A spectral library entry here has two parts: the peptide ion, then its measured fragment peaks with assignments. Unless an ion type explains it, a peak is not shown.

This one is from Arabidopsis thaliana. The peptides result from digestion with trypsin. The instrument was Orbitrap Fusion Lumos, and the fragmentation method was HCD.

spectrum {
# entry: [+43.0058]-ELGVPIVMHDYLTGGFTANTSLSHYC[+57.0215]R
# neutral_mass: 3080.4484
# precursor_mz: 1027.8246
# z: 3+
	173.056(28) = b(1)
	183.150(7) = internal PI-CO
	211.145(10) = internal PI
	286.141(44) = b(2)
	310.214(14) = internal VPI
	335.151(5) = y(2)
	343.162(100) = b(3)
	441.254(4) = internal PIVM
	442.233(7) = b(4)
	498.215(10) = y(3)
	578.314(6) = internal PIVMH
	635.275(10) = y(4)
	693.341(12) = internal PIVMHD
	722.307(18) = y(5)
	835.391(8) = y(6)
	922.423(17) = y(7)
	1023.470(14) = y(8)
	1100.501(9) = y(19)++
	1137.514(19) = y(9)
	1166.021(6) = y(20)++
	1208.551(16) = y(10)
	1215.554(5) = y(21)++
	1309.597(13) = y(11)
	1320.623(36) = y(23)++
	1513.690(5) = y(13)
	1570.707(12) = y(14)
	1671.753(13) = y(15)
	1784.839(5) = y(16)
	1947.898(5) = y(17)
}
Est. probability: 0.90

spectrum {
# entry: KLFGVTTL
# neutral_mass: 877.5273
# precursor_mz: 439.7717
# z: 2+
	120.080(22) = imm F
	129.102(56) = internal GV-CO
	132.101(100) = y(1)
	157.097(10) = internal GV
	175.107(16) = internal TT-CO
	185.092(10) = internal TT-H2O
	203.102(37) = internal TT
	215.139(17) = y(2)-H2O
	233.149(70) = y(2)
	242.186(10) = b(2)
	314.695(10) = b(6)-H2O++
	318.182(10) = internal LFG
	334.197(14) = y(3)
	389.256(22) = b(3)
	405.214(10) = internal FGVT
	446.277(20) = b(4)
	517.352(19) = a(5)
	545.347(42) = b(5)
	618.400(12) = a(6)
	628.386(37) = b(6)-H2O
	646.396(27) = b(6)
	729.435(17) = b(7)-H2O
	747.448(24) = b(7)
}
Est. probability: 0.99